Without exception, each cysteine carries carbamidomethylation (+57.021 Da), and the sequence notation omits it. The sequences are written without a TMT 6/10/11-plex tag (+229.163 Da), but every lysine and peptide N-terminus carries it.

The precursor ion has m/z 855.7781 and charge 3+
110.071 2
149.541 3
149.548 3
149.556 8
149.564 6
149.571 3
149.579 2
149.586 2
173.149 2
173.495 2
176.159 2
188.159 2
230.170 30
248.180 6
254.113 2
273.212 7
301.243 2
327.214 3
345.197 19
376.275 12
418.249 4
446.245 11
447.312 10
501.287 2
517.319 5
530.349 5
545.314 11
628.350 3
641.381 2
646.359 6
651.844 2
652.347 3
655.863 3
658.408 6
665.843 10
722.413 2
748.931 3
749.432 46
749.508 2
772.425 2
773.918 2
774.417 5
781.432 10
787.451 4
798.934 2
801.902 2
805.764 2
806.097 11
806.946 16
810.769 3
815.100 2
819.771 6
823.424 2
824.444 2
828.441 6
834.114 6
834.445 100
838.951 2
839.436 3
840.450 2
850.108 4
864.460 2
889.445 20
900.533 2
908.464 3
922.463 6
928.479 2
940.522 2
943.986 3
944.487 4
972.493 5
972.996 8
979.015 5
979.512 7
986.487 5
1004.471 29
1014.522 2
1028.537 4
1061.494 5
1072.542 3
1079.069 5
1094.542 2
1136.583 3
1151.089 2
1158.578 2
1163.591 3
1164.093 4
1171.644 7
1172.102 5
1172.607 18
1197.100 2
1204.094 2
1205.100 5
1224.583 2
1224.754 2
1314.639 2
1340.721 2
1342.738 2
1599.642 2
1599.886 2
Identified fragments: [(376.275, "y1 +K"), (447.312, "y2 +A"), (722.413, "y4 +QM[Oxidation]"), (781.432, "y12²⁺"), (838.951, "y13²⁺ +N[Deamidated]"), (345.197, "b1 +D"), (446.245, "b2 +T"), (545.314, "b3 +V"), (646.359, "b4 +T"), (774.417, "b5 +Q"), (889.445, "b6 +D"), (1004.471, "b7 +N[Deamidated]"), (1061.494, "b8 +G"), (665.843, "b10²⁺ +IR"), (922.463, "b15²⁺"), (986.487, "b16²⁺ +Q"), (530.349, "y3-CH4SO"), (658.408, "y4-CH4SO"), (787.451, "y5-CH4SO"), (900.533, "y6-CH4SO"), (1171.644, "y9-CH4SO"), (749.432, "y12-CH4SO²⁺"), (772.425, "y12-H2O²⁺"), (806.946, "y13-CH4SO²⁺"), (628.350, "b4-H2O"), (418.249, "a2"), (517.319, "a3"), (834.445, "precursor-CH4SO³⁺"), (850.108, "precursor-NH3³⁺"), (327.214, "int. GIR"), (230.170, "whole tag")]
Suggested sequence: DTVTQDN[Deamidated]GIRPSSLEQM[Oxidation]AK
ID confidence: 0.99
Other candidates: none in contention
Mods: deamidation on N7 and oxidation on M17; Formula: C101[13C]8H183N27[15N]2O39S; Calculated mass: 2564.3158 Da; Precursor error: -1.3 ppm; Bonds covered: 13 of 18; Source protein: Trifunctional enzyme subunit beta, mitochondrial (HADHB, A0A8D1ME30); Protein's organism: Sus scrofa

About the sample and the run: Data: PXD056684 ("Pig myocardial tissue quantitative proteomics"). Derived from Sus scrofa domesticus. Myocardial proteins were digested with trypsin on 30K filters and labelled with TMT10plex. Peptides were separated on a 50 cm C18 nano-column with a 300 min gradient and analysed on an Orbitrap Fusion by DDA with HCD fragmentation. Recorded for this sample: strain: Large White; material: myocardial tissue. The peptides result from digestion with trypsin. MS/MS on Orbitrap Fusion, fragmentation by HCD.